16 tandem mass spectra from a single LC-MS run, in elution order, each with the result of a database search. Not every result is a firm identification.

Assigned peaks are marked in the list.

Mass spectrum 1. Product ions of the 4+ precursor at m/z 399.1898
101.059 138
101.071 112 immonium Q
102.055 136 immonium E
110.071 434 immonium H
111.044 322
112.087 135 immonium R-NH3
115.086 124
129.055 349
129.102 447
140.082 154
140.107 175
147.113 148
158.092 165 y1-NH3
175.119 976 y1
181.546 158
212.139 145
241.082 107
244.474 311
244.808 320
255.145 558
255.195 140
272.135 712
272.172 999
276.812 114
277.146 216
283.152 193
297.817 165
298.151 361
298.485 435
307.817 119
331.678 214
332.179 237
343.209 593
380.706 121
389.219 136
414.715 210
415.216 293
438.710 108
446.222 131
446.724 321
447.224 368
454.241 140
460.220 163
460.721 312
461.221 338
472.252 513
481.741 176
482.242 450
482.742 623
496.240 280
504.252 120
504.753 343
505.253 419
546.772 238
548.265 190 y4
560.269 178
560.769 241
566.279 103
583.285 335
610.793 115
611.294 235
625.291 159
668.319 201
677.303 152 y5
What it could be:
1. MAQHQK(+56.03)HENQMR (prob. 35%)
2. something else (prob. 65%)

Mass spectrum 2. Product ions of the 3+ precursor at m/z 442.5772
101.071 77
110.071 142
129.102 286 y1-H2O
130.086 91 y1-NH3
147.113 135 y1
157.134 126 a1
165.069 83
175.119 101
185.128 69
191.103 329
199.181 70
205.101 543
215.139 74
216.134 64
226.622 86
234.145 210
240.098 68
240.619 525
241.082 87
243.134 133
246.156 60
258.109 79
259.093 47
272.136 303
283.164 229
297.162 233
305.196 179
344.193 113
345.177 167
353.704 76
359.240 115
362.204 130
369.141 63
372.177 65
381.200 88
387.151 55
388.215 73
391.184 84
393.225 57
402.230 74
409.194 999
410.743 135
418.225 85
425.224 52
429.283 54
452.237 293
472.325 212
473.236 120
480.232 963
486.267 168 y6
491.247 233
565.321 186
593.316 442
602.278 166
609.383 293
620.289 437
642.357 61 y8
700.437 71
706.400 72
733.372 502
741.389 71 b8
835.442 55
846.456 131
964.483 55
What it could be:
1. K(+56.03)KEAGGGGVGGPGAK (prob. 35%)
2. something else (prob. 65%)

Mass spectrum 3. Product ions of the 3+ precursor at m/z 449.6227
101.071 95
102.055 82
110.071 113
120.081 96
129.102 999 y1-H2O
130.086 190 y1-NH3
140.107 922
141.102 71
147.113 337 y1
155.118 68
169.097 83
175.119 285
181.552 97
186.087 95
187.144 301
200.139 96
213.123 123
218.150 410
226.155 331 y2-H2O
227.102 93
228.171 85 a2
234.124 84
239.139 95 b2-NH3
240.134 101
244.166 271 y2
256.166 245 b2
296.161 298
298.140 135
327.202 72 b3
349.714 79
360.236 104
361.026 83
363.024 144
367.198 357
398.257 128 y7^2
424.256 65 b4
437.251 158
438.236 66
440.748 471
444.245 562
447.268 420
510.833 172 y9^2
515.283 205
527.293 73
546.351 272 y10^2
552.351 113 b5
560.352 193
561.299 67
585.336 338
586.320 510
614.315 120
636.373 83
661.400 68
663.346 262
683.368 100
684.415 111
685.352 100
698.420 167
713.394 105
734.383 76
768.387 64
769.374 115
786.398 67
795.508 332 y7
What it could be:
1. AK(+56.03)APKPK(+56.03)AAKPK (prob. 45%)
2. AK(+56.03)APKPKAAK(+56.03)PK (prob. 40%)
3. something else (prob. 15%)
The doubt is over which residue is modified.

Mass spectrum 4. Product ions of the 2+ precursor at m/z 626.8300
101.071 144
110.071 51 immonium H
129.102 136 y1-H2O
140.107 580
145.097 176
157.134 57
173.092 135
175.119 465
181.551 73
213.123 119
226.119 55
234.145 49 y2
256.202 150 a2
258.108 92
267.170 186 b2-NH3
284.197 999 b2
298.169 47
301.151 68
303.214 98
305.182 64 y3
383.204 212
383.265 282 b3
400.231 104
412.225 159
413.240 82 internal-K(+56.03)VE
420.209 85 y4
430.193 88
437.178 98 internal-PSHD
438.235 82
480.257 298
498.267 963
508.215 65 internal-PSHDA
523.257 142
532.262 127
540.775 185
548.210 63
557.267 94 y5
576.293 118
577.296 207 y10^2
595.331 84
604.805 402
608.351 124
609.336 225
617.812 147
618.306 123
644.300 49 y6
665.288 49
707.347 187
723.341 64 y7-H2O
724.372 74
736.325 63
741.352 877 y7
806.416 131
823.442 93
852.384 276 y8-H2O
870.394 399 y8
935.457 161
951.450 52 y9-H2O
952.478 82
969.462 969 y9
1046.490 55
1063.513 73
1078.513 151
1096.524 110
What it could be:
1. VK(+56.03)VEPSHDASK (prob. 90%)
Theoretical neutral mass: 1251.6459 Da

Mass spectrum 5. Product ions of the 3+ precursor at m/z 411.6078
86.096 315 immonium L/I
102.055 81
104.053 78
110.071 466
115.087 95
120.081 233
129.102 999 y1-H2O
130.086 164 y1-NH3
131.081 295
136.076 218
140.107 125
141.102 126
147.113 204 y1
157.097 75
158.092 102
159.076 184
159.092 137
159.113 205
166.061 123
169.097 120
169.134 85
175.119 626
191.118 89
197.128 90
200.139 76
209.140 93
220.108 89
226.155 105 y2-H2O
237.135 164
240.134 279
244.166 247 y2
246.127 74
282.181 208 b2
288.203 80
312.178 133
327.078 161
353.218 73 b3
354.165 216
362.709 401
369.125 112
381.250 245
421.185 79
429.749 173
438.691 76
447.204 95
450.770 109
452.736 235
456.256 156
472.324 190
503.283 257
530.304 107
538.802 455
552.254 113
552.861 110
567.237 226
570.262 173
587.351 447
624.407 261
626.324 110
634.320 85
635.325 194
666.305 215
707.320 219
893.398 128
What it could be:
1. K(+56.03)PAALKPKVPK (prob. 30%)
2. KPAALKPK(+56.03)VPK (prob. 10%)
3. something else (prob. 60%)
The doubt is over which residue is modified.

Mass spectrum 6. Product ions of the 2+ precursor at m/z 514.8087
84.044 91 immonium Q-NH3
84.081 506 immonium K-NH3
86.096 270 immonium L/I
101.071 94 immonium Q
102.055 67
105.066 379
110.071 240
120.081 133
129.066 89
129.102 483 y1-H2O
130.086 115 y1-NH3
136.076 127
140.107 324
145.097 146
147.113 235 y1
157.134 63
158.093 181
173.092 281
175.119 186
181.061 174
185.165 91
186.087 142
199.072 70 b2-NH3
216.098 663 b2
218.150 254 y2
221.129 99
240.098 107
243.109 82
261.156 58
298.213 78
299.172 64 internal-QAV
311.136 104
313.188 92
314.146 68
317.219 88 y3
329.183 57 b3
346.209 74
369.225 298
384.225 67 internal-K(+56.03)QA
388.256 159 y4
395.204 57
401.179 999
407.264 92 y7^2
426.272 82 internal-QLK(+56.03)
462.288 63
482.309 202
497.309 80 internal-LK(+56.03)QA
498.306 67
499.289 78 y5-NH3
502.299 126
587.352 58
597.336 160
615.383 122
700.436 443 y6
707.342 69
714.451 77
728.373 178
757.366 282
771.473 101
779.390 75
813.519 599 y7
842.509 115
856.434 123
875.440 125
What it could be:
1. SQLK(+56.03)QAVAK (prob. 90%)
Theoretical neutral mass: 1027.6026 Da

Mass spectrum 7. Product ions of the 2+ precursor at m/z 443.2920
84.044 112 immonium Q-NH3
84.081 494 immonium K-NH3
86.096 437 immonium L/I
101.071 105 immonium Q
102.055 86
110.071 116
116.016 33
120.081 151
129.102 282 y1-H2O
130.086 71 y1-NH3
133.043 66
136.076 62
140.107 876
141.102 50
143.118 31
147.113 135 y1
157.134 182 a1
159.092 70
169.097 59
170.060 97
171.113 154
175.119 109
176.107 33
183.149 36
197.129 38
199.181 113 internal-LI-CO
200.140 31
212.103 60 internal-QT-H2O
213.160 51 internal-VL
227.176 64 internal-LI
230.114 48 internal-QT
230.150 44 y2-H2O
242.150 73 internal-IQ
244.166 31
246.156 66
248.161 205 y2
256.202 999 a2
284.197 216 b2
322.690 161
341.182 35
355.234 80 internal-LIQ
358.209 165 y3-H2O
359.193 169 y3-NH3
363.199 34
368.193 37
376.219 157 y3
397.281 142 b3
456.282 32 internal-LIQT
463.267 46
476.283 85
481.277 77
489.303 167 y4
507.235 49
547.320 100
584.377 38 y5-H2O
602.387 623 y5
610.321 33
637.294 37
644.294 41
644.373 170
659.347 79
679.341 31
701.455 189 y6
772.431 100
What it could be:
1. K(+56.03)VLIQTK (prob. 90%)
Theoretical neutral mass: 884.5695 Da

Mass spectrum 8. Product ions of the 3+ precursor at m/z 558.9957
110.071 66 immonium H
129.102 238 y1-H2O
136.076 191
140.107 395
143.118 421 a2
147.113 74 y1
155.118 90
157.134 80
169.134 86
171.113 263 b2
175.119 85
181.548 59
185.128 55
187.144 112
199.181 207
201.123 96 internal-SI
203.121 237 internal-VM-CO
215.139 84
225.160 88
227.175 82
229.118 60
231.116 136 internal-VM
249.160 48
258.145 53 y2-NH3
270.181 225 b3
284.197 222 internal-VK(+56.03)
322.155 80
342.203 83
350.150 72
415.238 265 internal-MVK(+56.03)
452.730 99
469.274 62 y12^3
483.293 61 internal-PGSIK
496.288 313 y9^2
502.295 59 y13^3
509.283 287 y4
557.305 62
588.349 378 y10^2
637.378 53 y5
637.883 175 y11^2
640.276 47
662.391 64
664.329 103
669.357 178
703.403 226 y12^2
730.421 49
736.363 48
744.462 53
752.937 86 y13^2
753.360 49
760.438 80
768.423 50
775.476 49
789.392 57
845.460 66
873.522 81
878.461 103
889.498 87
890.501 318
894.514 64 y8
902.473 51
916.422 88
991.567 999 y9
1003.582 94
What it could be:
1. GLVMVK(+56.03)PGSIKPHQK (prob. 90%)
Theoretical neutral mass: 1673.9651 Da

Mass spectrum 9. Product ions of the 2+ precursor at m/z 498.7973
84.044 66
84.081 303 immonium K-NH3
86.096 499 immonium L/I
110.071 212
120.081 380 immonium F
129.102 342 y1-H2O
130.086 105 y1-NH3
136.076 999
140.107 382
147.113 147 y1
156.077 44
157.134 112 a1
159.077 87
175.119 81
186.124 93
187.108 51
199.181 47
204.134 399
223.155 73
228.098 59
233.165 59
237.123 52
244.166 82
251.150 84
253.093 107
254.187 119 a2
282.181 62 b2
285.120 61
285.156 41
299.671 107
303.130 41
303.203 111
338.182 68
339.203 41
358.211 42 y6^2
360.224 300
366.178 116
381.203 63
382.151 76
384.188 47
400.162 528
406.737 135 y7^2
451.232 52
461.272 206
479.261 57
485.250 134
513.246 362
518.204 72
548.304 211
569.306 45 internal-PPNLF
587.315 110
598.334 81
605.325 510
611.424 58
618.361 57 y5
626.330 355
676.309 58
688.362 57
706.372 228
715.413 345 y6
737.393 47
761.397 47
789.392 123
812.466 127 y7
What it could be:
1. K(+56.03)PPPNLFK (prob. 60%)
2. something else (prob. 40%)

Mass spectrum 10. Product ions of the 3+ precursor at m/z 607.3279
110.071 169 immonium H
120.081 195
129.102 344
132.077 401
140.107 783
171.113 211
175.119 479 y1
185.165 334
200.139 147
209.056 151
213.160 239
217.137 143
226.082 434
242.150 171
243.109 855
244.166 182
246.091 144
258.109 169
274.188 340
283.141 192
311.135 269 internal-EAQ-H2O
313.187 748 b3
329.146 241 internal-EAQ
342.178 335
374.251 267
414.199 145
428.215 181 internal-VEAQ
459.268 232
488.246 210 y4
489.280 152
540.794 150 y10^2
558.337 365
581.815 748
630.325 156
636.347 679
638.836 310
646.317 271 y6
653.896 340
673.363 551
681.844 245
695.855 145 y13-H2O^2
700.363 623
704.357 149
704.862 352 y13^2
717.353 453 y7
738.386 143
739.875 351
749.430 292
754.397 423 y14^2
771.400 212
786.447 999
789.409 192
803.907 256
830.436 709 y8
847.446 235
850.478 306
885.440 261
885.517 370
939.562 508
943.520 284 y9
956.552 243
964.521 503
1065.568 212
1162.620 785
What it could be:
1. AGK(+56.03)VEAQHILASAPTDR (prob. 90%)
Theoretical neutral mass: 1818.9588 Da

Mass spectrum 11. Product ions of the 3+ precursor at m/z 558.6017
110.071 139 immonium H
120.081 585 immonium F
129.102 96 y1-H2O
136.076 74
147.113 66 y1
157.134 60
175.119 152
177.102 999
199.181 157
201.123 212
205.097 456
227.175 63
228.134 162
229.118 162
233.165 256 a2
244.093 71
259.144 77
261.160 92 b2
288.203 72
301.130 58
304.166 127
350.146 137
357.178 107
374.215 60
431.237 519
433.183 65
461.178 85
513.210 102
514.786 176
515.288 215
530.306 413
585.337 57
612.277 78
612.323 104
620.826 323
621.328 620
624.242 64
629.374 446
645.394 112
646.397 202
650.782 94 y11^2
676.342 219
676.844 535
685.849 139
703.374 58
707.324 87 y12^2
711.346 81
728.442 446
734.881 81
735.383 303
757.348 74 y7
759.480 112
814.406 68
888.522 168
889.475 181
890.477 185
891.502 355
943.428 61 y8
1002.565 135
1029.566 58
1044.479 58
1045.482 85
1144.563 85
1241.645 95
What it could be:
1. IFINNEWHDSVS(+27.99)GK (prob. 20%)
2. IFINNEWHDS(+27.99)VSGK (prob. 20%)
3. something else (prob. 60%)
The doubt is over which residue is modified.

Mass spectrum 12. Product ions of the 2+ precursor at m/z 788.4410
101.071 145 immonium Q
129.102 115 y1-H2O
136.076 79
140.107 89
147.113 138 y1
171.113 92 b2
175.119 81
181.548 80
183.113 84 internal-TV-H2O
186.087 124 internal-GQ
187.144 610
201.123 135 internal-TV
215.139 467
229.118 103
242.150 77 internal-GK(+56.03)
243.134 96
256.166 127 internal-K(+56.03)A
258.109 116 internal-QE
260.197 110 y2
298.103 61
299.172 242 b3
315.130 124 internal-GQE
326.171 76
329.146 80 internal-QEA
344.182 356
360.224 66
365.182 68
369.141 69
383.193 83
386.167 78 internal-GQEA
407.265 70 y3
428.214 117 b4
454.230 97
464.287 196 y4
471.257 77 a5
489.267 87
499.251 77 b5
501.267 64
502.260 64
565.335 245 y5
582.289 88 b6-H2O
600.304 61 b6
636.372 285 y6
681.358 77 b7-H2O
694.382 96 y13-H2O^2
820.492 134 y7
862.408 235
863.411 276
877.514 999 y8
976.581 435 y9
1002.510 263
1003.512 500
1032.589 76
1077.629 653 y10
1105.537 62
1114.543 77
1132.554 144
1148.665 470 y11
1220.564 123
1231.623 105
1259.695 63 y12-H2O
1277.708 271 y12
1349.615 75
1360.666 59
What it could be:
1. LGQEATVGK(+56.03)ATGFLK (prob. 90%)
Theoretical neutral mass: 1574.8668 Da

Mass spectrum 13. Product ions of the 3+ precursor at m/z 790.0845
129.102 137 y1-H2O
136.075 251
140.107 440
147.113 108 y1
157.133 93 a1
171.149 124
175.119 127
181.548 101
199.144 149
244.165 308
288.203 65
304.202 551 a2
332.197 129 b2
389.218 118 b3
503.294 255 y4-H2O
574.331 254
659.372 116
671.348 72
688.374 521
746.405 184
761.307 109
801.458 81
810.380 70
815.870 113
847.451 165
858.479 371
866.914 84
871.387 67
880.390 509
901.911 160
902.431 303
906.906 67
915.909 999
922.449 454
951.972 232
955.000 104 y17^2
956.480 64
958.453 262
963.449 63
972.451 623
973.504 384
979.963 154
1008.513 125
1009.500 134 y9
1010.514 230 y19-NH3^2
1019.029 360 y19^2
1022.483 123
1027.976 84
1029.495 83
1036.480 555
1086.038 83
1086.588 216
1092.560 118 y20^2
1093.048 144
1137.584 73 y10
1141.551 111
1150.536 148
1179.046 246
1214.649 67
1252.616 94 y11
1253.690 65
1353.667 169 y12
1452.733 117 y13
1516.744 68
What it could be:
1. K(+56.03)FGATLEIVTDKSQEGSQFVK (prob. 90%)
Theoretical neutral mass: 2367.2322 Da

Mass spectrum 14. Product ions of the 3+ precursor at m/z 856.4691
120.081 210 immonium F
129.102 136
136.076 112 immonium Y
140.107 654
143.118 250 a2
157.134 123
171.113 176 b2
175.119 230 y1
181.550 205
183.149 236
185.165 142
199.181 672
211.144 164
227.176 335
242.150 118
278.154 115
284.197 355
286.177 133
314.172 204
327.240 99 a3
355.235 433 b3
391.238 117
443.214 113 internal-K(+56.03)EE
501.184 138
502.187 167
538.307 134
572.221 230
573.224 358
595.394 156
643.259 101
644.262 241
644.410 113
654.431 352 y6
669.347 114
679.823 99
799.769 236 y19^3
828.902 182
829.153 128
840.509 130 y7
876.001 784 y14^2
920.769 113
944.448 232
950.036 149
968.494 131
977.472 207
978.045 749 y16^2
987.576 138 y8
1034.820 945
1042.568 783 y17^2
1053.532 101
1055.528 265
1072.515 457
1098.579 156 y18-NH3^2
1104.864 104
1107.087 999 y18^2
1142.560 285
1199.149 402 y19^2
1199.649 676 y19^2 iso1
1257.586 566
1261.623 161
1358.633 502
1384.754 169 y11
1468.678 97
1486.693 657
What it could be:
1. AVK(+56.03)EEGFPIRPHYFWPLLVGR (prob. 90%)
Theoretical neutral mass: 2566.3849 Da

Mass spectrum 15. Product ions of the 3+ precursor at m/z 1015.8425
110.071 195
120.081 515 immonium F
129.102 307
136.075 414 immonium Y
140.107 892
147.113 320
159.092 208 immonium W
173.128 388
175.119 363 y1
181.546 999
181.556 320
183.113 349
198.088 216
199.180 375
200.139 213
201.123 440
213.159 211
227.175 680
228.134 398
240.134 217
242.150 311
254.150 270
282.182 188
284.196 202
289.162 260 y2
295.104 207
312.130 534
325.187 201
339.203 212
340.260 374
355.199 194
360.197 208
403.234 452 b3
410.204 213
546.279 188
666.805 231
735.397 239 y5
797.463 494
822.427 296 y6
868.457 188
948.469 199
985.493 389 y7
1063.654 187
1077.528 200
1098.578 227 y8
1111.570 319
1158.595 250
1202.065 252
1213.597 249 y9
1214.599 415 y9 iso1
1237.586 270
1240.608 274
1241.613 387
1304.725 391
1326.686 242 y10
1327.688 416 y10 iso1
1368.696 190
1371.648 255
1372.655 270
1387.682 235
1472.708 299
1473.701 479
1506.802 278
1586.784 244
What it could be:
1. FAK(+56.03)ATGATQQDANASSLLDIYSFWLNR via the M+1 peak (prob. 40%)
2. something else (prob. 60%)

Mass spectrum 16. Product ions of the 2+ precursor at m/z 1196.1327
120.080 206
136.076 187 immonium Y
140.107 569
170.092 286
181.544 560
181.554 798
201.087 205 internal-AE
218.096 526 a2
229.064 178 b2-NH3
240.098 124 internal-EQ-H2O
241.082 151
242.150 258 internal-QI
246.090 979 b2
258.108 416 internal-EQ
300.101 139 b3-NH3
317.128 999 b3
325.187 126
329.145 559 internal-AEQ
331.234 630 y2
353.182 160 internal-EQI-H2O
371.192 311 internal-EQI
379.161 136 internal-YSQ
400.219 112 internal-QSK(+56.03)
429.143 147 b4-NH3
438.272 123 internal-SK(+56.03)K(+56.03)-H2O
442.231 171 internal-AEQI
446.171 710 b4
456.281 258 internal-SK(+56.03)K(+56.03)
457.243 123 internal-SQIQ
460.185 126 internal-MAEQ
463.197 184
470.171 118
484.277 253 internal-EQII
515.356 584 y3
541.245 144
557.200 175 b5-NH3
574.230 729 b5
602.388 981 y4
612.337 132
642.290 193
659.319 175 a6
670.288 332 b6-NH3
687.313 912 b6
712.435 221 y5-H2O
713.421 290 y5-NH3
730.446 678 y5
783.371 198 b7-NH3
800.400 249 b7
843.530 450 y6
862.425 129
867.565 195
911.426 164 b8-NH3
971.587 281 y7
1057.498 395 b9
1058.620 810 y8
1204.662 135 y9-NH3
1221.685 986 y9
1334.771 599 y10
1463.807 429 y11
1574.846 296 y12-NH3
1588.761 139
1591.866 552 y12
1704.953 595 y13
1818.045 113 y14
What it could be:
1. NMAEQIIQEIYSQIQSK(+56.03)K(+56.03)K (prob. 90%)
Theoretical neutral mass: 2390.2515 Da

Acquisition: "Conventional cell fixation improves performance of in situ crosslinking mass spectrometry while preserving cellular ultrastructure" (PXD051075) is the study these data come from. The study's record names Escherichia coli and Homo sapiens. Conditions of this sample: strain: A549; material: cells; treatment: no fixation; dose: 1 mM labeling reagent; time: 30 min labeling; medium: Ham's F-12K with 10% FBS. Digestion of the proteins employed trypsin. Fragment spectra were generated by HCD and measured on Orbitrap Eclipse.